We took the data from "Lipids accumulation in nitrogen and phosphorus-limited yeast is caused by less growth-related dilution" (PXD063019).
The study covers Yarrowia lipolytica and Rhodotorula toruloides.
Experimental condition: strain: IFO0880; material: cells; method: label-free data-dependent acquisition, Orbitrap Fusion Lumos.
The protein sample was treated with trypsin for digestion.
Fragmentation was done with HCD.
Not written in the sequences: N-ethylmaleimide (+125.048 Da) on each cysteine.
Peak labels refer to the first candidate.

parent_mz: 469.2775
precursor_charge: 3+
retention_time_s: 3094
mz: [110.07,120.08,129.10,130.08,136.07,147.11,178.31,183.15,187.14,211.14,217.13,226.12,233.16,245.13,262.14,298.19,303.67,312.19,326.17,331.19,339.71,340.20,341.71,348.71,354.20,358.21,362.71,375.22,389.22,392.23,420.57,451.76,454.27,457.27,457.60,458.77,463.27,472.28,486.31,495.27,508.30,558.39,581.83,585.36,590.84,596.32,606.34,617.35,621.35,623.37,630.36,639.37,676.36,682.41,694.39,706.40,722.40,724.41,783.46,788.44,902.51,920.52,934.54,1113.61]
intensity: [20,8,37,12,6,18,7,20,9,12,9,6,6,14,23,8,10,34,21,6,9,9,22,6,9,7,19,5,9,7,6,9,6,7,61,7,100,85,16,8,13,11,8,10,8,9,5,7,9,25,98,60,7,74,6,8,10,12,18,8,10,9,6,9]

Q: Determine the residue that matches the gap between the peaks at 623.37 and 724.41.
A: Delta = 101.04; match: threonine (T) (residue mass 101.05).

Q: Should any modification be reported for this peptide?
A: No, none.

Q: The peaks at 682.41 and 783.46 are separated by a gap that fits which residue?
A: Gap of 101.05 observed, consistent with residue mass 101.05 for threonine (T).

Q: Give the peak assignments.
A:
110.07  imm(H)
120.08  imm(F)
129.10  y1-H2O
130.08  y1-NH3
147.11  y1
183.15  int. PL-CO
211.14  int. PL
217.13  int. PF-CO
245.13  int. PF
262.14  y2
303.67  b5-NH3++
312.19  b5++
326.17  int. PLD
341.71  y6++
354.20  b6-NH3++
358.21  int. PFL
362.71  b6++
375.22  y3
392.23  y7++
451.76  y8-H2O++
454.27  y4-H2O
458.77  b8-H2O++
463.27  precursor-H2O+++
472.28  y4
486.31  b4
495.27  int. PFLH
508.30  y9-H2O++
581.83  y10-H2O++
585.36  y5
590.84  y10++
596.32  int. PFLHT
606.34  b5-NH3
621.35  b11-H2O++
623.37  b5
630.36  b11++
639.37  y11++
682.41  y6
706.40  b6-H2O
724.41  b6
783.46  y7
902.51  y8-H2O
920.52  y8

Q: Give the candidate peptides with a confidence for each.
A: KPFLHTPLPLDK
Estimated confidence: firm
Also possible: none